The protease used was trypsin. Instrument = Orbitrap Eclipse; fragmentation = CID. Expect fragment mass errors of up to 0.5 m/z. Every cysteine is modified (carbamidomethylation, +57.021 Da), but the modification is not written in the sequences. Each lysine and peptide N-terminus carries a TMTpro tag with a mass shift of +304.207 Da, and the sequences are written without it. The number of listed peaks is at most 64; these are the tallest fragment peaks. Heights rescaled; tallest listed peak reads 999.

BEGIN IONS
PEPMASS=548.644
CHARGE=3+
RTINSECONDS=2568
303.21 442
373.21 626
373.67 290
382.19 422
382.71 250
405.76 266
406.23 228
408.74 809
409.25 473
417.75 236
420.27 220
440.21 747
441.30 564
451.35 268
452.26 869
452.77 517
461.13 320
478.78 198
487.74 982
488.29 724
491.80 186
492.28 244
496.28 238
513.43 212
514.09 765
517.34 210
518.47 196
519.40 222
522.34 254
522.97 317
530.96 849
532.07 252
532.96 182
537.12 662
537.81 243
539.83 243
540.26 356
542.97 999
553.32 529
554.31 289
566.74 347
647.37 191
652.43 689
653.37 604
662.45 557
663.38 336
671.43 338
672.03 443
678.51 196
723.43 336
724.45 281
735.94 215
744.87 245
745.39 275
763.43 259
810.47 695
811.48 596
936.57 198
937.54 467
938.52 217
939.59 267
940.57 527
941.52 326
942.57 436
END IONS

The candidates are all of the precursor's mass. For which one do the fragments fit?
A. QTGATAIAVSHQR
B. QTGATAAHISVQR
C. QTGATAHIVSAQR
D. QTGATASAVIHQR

The answer is QTGATASAVIHQR, option D.

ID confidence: near certain
Fragment ions: y2 = 303.21; y3 = 440.21; y4 = 553.32; y5 = 652.43; y6 = 723.43; y7 = 810.47; y7 2+ = 405.76; y9 2+ = 491.80; b4 = 662.45; b5 = 763.43; b6 2+ = 417.75; b7 2+ = 461.13; b11 2+ = 671.43; b2-NH3 = 517.34; b5-H2O = 745.39; precursor-H2O 3+ = 542.97